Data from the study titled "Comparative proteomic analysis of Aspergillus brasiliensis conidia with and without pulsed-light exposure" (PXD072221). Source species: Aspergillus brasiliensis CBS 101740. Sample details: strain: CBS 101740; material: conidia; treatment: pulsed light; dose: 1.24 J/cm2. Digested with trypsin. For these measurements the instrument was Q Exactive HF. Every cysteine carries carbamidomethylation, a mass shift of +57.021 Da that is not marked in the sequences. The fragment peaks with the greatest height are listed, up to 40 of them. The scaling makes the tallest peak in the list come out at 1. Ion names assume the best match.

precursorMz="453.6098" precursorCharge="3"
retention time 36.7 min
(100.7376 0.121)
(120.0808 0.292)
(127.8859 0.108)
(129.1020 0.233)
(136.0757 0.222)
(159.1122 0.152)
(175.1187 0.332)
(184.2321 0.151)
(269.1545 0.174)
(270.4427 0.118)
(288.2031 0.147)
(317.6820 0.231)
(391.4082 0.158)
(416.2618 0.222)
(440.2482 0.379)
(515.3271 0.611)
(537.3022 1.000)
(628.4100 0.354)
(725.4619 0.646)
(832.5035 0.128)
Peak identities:
y1 +R 175.1187
y2 +I 288.2031
y3 +Q 416.2618
y4 +V 515.3271
y5 +I 628.4100
y6 +P 725.4619
b4 440.2482
b5 +P 537.3022
b5++ 269.1545
b6++ +P 317.6820
Proposed peptide: KPVDPPPIVQIR
Confidence: 0.99
Next best: none
Modified residues: none
Monoisotopic mass: 1357.8082 Da
Mass error: -0.4 ppm
Backbone bonds with an ion: 8 of 11
Protein: Velvet domain-containing protein (ASPBRDRAFT_598754, A0A1L9UH14)
Location: 42-53
Protein's organism: Aspergillus brasiliensis
Measured neutral mass: 1357.808 Da
Stretches of unproven order: K1-D4